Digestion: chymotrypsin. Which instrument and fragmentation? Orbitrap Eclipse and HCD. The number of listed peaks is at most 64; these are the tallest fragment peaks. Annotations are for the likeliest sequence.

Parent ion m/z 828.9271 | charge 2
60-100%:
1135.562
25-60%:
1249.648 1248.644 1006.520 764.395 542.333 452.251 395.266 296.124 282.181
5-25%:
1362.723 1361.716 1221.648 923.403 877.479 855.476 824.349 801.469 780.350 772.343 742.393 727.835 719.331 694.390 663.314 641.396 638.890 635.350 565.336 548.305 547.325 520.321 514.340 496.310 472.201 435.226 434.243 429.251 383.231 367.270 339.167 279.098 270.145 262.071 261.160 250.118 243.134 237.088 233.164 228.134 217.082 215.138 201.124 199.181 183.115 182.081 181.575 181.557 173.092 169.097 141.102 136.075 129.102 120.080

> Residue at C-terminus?
Y, that is, tyrosine.

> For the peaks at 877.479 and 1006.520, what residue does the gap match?
A gap of 129.041 fits glutamate (E), residue mass 129.043.

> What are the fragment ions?
y1 +Y: 182.081
y2 +N: 296.124
b5: 520.321
b6 +D: 635.350
b7 +E: 764.395
b8 +L: 877.479
b9 +E: 1006.520
b10 +E: 1135.562
b11 +L: 1248.644
b12 +I: 1361.716
y2-NH3: 279.098
Y immonium: 136.075
b11 iso1: 1249.648
b12 iso1: 1362.723

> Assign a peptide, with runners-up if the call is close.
{"IVVHADELEELINY": "99%"}

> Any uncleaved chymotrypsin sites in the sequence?
Cleavage was missed after L8 and L11, for a total of 2.